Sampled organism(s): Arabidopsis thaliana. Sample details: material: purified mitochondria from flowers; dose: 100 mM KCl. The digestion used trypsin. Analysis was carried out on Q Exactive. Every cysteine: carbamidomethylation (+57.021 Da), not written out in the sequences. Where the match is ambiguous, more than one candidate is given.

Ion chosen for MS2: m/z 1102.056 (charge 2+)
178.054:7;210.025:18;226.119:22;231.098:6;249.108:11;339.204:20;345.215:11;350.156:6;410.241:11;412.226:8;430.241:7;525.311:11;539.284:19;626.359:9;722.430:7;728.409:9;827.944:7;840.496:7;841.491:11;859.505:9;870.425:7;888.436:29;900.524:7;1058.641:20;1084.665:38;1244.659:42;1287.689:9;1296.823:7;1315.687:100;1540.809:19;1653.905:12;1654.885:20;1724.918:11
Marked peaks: 1315.687 is b12+, 1244.659 is b11+, 888.436 is y8+, 226.119 is internal-PQ, 339.204 is internal-PQL, 539.284 is internal-PQLAE, 1540.809 is b14+, 1653.905 is b15+, 249.108 is y2+, 410.241 is internal-APQL, 1724.918 is b16+, 1287.689 is a12+, 900.524 is b8+, 870.425 is y8-H2O+, 231.098 is y2-H2O+, 350.156 is y3+
Possible peptides:
#1 ISTLESLRQSEAPQLAETTE, 90%
Formula: C92H155N25O37; Matched intensity: 62%; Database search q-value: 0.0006; Stretches of unproven order: I1-R8, Q9-E11, P13-Q14, T19-E20